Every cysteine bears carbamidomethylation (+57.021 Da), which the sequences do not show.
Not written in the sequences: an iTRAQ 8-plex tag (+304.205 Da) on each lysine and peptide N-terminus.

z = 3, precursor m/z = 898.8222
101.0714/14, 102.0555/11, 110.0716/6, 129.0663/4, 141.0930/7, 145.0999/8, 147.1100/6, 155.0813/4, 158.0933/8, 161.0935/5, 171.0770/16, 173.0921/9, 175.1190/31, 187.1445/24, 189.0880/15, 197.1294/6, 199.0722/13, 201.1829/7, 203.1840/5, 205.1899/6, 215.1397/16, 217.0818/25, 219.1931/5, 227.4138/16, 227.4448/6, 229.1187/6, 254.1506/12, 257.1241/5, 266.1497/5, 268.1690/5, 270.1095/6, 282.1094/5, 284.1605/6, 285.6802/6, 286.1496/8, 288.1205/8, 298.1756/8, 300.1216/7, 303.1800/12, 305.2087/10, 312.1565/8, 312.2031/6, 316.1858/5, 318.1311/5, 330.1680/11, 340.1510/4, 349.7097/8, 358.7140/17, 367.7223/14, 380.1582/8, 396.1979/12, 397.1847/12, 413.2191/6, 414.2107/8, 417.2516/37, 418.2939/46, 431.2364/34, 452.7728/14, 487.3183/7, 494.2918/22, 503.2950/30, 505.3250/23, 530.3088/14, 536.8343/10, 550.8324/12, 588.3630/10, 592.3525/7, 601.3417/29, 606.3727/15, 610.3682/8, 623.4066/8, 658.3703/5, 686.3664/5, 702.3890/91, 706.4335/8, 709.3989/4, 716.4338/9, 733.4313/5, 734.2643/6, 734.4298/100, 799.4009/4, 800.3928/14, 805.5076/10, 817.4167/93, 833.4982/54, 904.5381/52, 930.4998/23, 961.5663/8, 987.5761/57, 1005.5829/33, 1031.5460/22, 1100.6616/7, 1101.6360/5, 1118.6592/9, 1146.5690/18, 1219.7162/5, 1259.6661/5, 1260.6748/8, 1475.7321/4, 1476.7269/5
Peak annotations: [(175.1190, "y1"), (303.1800, "y2"), (431.2364, "y3"), (530.3088, "y4"), (601.3417, "y5"), (702.3890, "y6"), (817.4167, "y7"), (930.4998, "y8"), (1031.5460, "y9"), (1146.5690, "y10"), (1259.6661, "y11"), (1475.7321, "y13"), (418.2939, "b1"), (505.3250, "b2"), (606.3727, "b3"), (734.4298, "b4"), (833.4982, "b5"), (904.5381, "b6"), (1005.5829, "b7"), (1118.6592, "b8"), (1219.7162, "b9"), (158.0933, "y1-NH3"), (286.1496, "y2-NH3"), (414.2107, "y3-NH3"), (799.4009, "y7-H2O"), (800.3928, "y7-NH3"), (487.3183, "b2-H2O"), (588.3630, "b3-H2O"), (716.4338, "b4-H2O"), (987.5761, "b7-H2O"), (1100.6616, "b8-H2O"), (1101.6360, "b8-NH3"), (706.4335, "a4"), (805.5076, "a5"), (155.0813, "internal AT-H2O"), (161.0935, "internal ST-CO"), (171.0770, "internal ST-H2O"), (173.0921, "internal AT"), (187.1445, "internal TL-CO"), (189.0880, "internal ST"), (197.1294, "internal TL-H2O"), (199.0722, "internal SE-H2O"), (215.1397, "internal TL"), (217.0818, "internal SE"), (229.1187, "internal LD"), (257.1241, "internal QQ"), (270.1095, "internal N[Deamidated]TA-H2O"), (288.1205, "internal N[Deamidated]TA"), (298.1756, "internal TLT-H2O"), (312.1565, "internal SEL-H2O"), (316.1858, "internal TLT"), (318.1311, "internal TSE"), (330.1680, "internal SEL"), (101.0714, "immonium Q"), (102.0555, "immonium E"), (1476.7269, "y13 iso1")]
Top hit: LSTQVATLTSELDTLN[Deamidated]TAVQQR - 0.99
Mods: deamidation on N16
Calculated monoisotopic mass: 2693.4390 Da
Precursor mass error: +2.1 ppm
Intensity explained: 73%
Neutral mass: 2693.445 Da

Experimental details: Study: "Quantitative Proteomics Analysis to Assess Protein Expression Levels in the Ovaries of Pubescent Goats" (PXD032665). This one is from Capra hircus. Experimental condition: strain: Anhui white goat; material: ovary; itraq mix: prepubertal and pubertal ovaries. Digestion was done with trypsin. These spectra were measured on Q Exactive HF.